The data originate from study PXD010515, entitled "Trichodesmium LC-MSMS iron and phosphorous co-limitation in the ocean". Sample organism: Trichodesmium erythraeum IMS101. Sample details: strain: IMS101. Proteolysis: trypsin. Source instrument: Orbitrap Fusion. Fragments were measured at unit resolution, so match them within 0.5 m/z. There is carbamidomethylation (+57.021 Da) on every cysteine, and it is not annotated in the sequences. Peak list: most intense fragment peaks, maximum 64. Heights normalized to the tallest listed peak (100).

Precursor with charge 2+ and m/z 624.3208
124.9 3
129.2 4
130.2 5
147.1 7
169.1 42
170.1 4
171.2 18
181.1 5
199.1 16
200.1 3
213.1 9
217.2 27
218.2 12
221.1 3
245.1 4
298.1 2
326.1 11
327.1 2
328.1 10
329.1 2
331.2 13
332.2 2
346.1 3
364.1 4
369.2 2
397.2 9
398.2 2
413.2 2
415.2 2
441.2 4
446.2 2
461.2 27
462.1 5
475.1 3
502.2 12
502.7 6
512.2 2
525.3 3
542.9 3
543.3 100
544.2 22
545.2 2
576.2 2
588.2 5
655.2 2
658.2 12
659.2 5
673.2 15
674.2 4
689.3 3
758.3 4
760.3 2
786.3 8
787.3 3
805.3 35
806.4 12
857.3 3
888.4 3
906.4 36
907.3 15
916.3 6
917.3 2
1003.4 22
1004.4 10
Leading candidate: LMPTFDPDIAK, probability 0.99
Modified residues: none
Elemental formula: C57H90N12O17S
Backbone bonds with an ion: 8 of 10
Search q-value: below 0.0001
Source protein: Dihydrolipoyl dehydrogenase (Tery_3171, Q10ZM5)
Protein positions: 212-222
Precursor neutral mass: 1246.627 Da
Assignments: y1 (147.1) | a2 (217.2) | b2 (245.1) | y3 (331.2) | a4 (415.2) | y4 (446.2) | y9^2+ (502.2) | y5-H2O (525.3) | y5 (543.3) | y5 isotope (544.2) | y6 (658.2) | y6 isotope (659.2) | y7 (805.3) | y7 isotope (806.4) | y8-H2O (888.4) | y8 (906.4) | y8 isotope (907.3) | b8 (917.3) | y9 (1003.4) | y9 isotope (1004.4)